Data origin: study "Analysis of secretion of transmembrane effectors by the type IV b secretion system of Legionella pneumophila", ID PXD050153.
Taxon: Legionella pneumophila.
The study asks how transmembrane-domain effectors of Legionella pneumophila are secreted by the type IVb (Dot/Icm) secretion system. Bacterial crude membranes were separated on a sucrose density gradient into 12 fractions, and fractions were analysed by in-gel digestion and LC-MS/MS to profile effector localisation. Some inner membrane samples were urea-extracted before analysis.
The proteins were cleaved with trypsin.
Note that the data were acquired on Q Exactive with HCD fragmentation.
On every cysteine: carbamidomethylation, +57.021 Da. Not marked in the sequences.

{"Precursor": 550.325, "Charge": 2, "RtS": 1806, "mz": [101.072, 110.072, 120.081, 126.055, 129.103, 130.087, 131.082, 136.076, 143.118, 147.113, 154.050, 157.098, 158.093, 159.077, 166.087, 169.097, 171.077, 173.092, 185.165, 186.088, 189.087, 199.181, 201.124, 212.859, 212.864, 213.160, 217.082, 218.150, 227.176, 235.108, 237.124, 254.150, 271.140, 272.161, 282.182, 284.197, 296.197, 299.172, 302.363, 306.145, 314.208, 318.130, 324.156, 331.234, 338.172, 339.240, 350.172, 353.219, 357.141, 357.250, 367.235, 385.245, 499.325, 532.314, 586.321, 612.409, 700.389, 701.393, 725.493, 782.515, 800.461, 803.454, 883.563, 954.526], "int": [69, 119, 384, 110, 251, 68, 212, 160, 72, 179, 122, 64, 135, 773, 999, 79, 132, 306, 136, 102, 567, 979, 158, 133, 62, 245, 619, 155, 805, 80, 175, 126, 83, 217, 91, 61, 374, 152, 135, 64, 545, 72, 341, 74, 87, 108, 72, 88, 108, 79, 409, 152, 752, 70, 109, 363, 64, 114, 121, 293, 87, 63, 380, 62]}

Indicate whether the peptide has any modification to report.
No modification to report.

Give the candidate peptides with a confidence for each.
SETGLLPAIAK
Match probability: 0.99

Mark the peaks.
  129.103 y(1)-H2O
  130.087 y(1)-NH3
  147.113 y(1)
  189.087 a(2)
  201.124 y(2)-NH3
  217.082 b(2)
  218.150 y(2)
  254.150 internal TGL-H2O
  272.161 internal TGL
  282.182 internal LPA
  284.197 internal GLL
  314.208 y(3)-NH3
  318.130 b(3)
  331.234 y(3)
  353.219 internal PAIA
  357.141 b(4)-H2O
  385.245 y(4)-NH3
  499.325 y(5)
  612.409 y(6)
  725.493 y(7)
  782.515 y(8)
  883.563 y(9)

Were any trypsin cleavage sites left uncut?
No site was missed.

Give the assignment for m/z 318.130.
The ion b(3) accounts for m/z 318.130: the first 3 residues (SET), charge 1+.

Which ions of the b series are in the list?
b2 and b3.

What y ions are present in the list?
y1, y2, y3, y5, y6, y7, y8 and y9.